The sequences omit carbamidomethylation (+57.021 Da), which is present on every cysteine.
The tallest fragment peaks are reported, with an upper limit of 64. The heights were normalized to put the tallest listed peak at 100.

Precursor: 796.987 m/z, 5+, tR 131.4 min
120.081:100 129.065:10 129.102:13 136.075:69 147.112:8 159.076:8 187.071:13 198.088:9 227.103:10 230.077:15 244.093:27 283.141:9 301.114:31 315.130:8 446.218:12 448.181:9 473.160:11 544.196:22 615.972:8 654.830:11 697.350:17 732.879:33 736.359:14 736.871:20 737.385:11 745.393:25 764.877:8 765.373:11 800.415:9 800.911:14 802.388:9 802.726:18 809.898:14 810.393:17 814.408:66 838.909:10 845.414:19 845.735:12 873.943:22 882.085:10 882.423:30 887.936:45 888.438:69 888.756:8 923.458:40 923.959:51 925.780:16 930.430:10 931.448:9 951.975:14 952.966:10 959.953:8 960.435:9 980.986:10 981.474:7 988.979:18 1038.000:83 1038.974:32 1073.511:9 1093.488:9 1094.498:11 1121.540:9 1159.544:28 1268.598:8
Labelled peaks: y1 +K (147.112); y6 (745.393); y16++ (988.979); y17+++ +I (697.350); y20+++ +GEE (802.388); y21+++ +E (845.414); y23+++ +IQ (925.780); b8 (930.430); b9 +Y (1093.488); y1-H2O (129.102); imm(Y) (136.075); y20+++ 13C (802.726); b9 13C (1094.498)
Leading candidate: VSVLCQENYLIQEGEEITCKDGRWQSIPLCVEK [fairly high, 90%]
Mods: only the fixed ones | Intensity explained: 18% | Cleavages seen: 9 of 32 | Protein's organism: Homo sapiens | Observed mass: 3979.899 Da | Residues the ladder does not order: V1-N8, I11-Q12, G14-E16, T18-I27, P28-E32

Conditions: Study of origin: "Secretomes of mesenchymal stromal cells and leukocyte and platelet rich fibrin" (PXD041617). Sample organism: Homo sapiens. The study compares the secreted proteome of human bone marrow mesenchymal stromal cells with that of leukocyte- and platelet-rich fibrin, an established growth-factor therapy, in the context of wound healing and regeneration. Conditioned media from three donors per group were analysed by label-free quantitative proteomics, with an additional pooled sample per group. Conditioned media (48 h supplement-free culture or L-PRF), 3 kDa ultrafiltration, BCA assay, 10 µg protein trypsin digested; 0.5 µg peptides on Ultimate 3000 nano-LC with Orbitrap Exploris 480, label-free quantitation. The sample: material: L-PRF conditioned medium; extract: conditioned medium, 3 kDa ultrafiltration. The proteins had been digested by trypsin. For these spectra the fragmentation method was HCD.